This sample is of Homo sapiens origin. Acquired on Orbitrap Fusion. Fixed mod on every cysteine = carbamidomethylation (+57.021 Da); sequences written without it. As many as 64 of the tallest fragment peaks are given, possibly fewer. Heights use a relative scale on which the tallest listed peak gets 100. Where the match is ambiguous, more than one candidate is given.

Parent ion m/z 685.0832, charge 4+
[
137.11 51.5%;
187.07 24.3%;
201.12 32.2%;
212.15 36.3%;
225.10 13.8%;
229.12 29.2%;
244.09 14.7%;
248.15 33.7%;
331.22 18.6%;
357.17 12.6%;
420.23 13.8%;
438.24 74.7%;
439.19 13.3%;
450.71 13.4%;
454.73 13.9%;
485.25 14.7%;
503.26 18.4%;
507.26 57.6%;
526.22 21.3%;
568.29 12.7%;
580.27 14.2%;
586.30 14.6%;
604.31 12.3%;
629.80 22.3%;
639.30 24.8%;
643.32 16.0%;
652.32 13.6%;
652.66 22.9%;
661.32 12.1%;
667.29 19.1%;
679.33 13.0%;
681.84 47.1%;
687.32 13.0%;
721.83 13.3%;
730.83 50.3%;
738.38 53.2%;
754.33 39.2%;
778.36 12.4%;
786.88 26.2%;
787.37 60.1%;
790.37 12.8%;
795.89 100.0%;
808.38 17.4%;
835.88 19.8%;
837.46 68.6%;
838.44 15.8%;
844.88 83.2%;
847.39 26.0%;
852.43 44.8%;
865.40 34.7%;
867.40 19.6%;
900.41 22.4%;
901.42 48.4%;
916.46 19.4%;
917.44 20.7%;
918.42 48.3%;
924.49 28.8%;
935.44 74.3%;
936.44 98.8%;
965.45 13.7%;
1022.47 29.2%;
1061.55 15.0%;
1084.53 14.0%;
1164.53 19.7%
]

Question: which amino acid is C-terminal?
K = lysine.

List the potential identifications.
EK(+8.01)GPTTGEGALDLSDVHSPPK(+8.01)S(+79.97)PEGK(+8.01)
Posterior probability: 99%
Runners-up: none found

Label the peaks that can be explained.
y1-H2O (137.11); internal GE (187.07); internal LS (201.12); y2 (212.15); internal HS (225.10); internal LD (229.12); internal GEG (244.09); b2-H2O (248.15); internal PPK(+8.01) (331.22); internal GPTT (357.17); b4 (420.23); y4 (438.24); internal SDVH (439.19); b5-H2O (503.26); y5-H3PO4 (507.26); y10 2+ (580.27); b6-H2O (604.31); y11 2+ (629.80); b7-H2O (661.32); b7 (679.33); y13-H3PO4 2+ (681.84); y12 2+ (687.32); y13-H2O 2+ (721.83); y13 2+ (730.83); y14-H3PO4 2+ (738.38); y14-H2O 2+ (778.36); y14 2+ (787.37); b8-H2O (790.37); y15-H3PO4 2+ (795.89); b8 (808.38); y15-H2O 2+ (835.88); y8-H3PO4 (837.46); y15 2+ (844.88); b9-H2O (847.39); y16-H3PO4 2+ (852.43); b9 (865.40); y16 2+ (901.42); y18-H3PO4 2+ (916.46); y8-H2O (917.44); b10-H2O (918.42); y9-H3PO4 (924.49); y8 (935.44); b10 (936.44); y18 2+ (965.45); y9 (1022.47); y10-H3PO4 (1061.55); b12 (1164.53)

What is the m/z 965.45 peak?
m/z 965.45: y18 2+, the last 18 residues (GALDLSDVHSPPKSPEGK), charge 2+.